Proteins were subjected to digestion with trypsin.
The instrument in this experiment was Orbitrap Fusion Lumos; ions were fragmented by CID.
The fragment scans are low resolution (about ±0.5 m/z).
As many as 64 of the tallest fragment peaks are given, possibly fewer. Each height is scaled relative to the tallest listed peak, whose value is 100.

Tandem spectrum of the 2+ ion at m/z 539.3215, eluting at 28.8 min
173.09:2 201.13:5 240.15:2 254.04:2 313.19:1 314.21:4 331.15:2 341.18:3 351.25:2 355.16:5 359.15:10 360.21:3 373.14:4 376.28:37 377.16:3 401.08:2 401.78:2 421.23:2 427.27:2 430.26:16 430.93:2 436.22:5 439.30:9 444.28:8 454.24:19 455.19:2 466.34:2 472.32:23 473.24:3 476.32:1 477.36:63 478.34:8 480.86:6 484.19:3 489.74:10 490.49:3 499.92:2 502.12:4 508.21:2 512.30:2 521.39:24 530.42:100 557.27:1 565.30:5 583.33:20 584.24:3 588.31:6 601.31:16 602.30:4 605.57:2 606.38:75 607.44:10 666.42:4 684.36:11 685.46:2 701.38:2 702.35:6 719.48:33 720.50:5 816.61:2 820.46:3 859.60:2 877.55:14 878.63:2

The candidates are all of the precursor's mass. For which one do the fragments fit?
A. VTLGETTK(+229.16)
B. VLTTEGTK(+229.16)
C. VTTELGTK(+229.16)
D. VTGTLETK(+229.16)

D (VTGTLETK(+229.16)).

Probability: 0.99
Fragment ions:
201.13 → b2
240.15 → b3-H2O
341.18 → b4-H2O
359.15 → b4
376.28 → y1
377.16 → y1 isotope
430.26 → y6-H2O 2+
439.30 → y6 2+
444.28 → a5
454.24 → b5-H2O
455.19 → b5-H2O isotope
472.32 → b5
473.24 → b5 isotope
477.36 → y2
478.34 → y2 isotope
489.74 → y7 2+
530.42 → p-H2O 2+
583.33 → b6-H2O
584.24 → b6-H2O isotope
588.31 → y3-H2O
601.31 → b6
602.30 → b6 isotope
606.38 → y3
607.44 → y3 isotope
684.36 → b7-H2O
685.46 → b7-H2O isotope
701.38 → y4-H2O
702.35 → b7
719.48 → y4
720.50 → y4 isotope
820.46 → y5
859.60 → y6-H2O
877.55 → y6
878.63 → y6 isotope